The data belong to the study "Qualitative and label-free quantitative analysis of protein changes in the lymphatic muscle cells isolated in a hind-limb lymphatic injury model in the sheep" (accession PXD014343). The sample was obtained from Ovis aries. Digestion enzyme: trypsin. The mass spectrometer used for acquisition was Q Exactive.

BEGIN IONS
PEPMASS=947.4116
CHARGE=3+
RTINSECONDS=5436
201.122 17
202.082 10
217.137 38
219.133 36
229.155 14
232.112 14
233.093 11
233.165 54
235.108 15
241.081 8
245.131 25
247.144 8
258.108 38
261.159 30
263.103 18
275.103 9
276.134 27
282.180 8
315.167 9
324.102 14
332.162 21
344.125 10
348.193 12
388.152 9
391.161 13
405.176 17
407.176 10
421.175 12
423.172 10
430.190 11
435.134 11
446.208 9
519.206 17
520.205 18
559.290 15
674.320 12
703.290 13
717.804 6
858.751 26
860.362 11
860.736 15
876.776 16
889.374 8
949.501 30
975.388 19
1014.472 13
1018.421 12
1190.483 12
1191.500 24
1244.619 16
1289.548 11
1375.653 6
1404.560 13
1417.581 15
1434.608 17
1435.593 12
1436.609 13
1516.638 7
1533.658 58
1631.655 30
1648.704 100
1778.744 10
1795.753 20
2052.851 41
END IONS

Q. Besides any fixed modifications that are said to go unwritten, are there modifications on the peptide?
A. Yes - carbamidomethylation on C7 and carbamidomethylation on C19.

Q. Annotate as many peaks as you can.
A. 219.13 y2; 245.13 b2; 332.16 b3; 446.21 b4; 559.29 b5; 674.32 b6; 1191.50 b10; 1434.61 b12; 717.80 b12^2+; 1533.66 b13; 1648.70 b14; 1795.75 b15; 2052.85 b17; 201.12 y2-H2O; 348.19 y3-H2O; 1289.55 y10-H2O; 1417.58 b12-NH3; 1516.64 b13-NH3; 1631.66 b14-NH3; 1778.74 b15-NH3; 889.37 b15-H2O^2+; 1018.42 b17-NH3^2+; 217.14 a2; 202.08 int(SN); 233.17 int(FL-CO); 235.11 int(DF-CO); 247.14 int(VF); 258.11 int(QE); 261.16 int(FL); 263.10 int(DF); 276.13 int(FQ); 315.17 int(SNL); 324.10 int(YC(cam)); 391.16 int(DFQ); 405.18 int(FQE); 407.18 int(C(cam)VF); 423.17 int(YC(cam)V); 430.19 int(SNLD); 520.21 int(DFQE)

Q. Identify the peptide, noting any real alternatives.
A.
* LMSNLDC(cam)NKDNEVDFQEYC(cam)VFLS (0.99)

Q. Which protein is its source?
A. Protein S100 (JEQ12_000901, A0A6P3DZN7), residues 58 to 80.

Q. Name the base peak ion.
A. What appears at m/z 1648.704 is b14, namely the first 14 residues (LMSNLDCNKDNEVD), charge 1+.

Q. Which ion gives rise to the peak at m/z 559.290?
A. m/z 559.290 is b5: the first 5 residues (LMSNL), charge 1+.